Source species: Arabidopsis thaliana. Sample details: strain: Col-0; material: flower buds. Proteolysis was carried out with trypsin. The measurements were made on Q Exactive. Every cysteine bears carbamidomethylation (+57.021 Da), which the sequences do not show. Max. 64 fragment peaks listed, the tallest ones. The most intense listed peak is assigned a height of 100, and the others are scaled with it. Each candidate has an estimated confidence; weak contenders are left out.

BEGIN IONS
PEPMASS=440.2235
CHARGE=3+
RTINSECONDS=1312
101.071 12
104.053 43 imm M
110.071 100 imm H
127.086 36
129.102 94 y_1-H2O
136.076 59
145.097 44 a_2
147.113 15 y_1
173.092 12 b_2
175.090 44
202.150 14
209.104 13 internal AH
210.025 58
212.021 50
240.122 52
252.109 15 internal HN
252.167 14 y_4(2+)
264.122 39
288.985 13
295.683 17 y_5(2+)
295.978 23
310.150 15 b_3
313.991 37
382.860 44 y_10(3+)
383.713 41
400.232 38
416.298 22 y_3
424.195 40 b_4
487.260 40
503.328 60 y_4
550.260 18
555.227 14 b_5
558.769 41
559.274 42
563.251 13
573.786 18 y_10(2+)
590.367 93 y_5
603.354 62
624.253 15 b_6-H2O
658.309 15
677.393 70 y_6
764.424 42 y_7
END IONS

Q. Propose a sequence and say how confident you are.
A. TAHNMSSSSLRK (prob. 99%)